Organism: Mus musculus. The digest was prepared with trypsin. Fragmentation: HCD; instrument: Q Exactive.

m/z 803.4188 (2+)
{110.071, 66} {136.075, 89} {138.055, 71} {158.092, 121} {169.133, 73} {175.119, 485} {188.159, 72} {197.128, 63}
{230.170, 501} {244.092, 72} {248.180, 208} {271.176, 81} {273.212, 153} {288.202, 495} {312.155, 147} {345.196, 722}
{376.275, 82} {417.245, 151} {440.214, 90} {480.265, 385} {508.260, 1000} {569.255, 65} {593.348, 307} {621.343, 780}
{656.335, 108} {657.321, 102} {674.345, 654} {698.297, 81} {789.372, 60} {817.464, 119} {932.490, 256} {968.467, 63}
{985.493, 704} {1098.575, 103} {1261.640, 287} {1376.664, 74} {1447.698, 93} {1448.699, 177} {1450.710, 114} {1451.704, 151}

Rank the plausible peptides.
- [TMT6plex]-DYIPVDQEELR (0.99)

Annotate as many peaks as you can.
136.075 immonium Y; 158.092 y1-NH3; 169.133 internal-PV-CO; 175.119 y1; 197.128 internal-PV; 230.170 whole tag; 244.092 internal-DQ; 271.176 y2-NH3; 288.202 y2; 312.155 internal-PVD; 345.196 b1; 417.245 y3; 440.214 internal-PVDQ; 480.265 a2; 508.260 b2; 569.255 internal-PVDQE; 593.348 a3; 621.343 b3; 656.335 y5-H2O; 657.321 y5-NH3; 674.345 y5; 698.297 internal-PVDQEE; 789.372 y6; 817.464 b5; 932.490 b6; 968.467 y8-NH3; 985.493 y8; 1098.575 y9; 1261.640 y10

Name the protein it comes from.
Cytoplasmic dynein 1 heavy chain 1 (Dync1h1, Q9JHU4), residues 2878 to 2888.

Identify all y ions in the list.
y1, y2, y3, y5, y6, y8, y9 and y10.

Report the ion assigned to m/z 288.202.
Peak m/z 288.202 -> y2: the last 2 residues (LR), charge 1+.